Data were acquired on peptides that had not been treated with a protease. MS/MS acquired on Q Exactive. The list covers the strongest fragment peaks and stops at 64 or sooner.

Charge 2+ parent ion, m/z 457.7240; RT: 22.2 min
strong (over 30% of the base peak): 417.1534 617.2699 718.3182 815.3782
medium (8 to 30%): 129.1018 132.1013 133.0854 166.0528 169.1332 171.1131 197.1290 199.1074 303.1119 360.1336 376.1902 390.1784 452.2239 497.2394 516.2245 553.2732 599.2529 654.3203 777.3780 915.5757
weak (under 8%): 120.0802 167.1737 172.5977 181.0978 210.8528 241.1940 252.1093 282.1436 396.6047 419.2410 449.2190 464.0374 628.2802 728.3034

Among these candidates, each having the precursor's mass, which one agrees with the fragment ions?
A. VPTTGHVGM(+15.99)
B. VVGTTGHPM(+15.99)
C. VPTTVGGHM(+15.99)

The peptide is VPTTVGGHM(+15.99) (C). Matching b and y ions: 6 for A, 2 for B and 9 for C.

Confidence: 0.99
Fragment ions: 815.3782 -> y8+, 718.3182 -> y7+, 617.2699 -> y6+, 417.1534 -> y4+, 553.2732 -> y6-CH4SO+, 516.2245 -> y5+, 199.1074 -> int. PT, 169.1332 -> a2+, 197.1290 -> b2+, 654.3203 -> y7-CH4SO+, 452.2239 -> y5-CH4SO+, 166.0528 -> y1+, 303.1119 -> y2+, 599.2529 -> y6-H2O+, 171.1131 -> int. PT-CO, 360.1336 -> y3+, 252.1093 -> int. GGH, 181.0978 -> int. PT-H2O